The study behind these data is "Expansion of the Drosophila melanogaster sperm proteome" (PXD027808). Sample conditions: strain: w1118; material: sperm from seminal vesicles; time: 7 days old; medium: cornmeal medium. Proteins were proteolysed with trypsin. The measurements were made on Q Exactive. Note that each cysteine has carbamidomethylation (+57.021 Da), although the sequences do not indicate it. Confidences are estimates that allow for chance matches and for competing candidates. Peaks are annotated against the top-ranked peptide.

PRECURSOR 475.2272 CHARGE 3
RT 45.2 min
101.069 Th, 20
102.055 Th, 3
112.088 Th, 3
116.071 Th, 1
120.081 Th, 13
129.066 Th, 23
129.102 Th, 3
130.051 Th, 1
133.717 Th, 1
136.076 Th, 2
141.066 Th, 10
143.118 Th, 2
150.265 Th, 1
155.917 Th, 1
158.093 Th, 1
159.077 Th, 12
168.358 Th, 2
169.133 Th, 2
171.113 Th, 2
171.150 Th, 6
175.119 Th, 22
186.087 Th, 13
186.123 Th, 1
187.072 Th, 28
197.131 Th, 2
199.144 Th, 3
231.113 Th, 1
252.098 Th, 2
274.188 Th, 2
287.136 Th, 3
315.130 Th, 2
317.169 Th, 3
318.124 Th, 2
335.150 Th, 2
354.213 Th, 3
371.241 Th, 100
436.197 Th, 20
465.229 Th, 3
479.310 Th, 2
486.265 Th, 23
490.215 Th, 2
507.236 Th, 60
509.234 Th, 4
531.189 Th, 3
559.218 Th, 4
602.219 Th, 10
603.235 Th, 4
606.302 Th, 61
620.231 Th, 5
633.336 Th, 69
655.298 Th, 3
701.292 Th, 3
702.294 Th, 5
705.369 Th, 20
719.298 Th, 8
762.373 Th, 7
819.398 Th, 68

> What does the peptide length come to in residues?
14 residues long.

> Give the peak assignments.
175.119 is y1, 335.150 is y2, 436.197 is y3, 507.236 is y4, 606.302 is y5, 705.369 is y6, 620.231 is b7, 719.298 is b8, 158.093 is y1-NH3, 318.124 is y2-NH3, 531.189 is b6-H2O, 602.219 is b7-H2O, 701.292 is b8-H2O, 112.088 is imm(R-NH3)

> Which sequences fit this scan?
GDM(+15.99)TGAAVVVATCR - very high, 99%
Probably mixed in: GAGEFDPVR, charge 2, m/z 474.23; its peaks: 129.066 is b2, 186.087 is b3, 274.188 is y2, 315.130 is b4, 371.241 is y3, 486.265 is y4, 633.336 is y5, 762.373 is y6, 819.398 is y7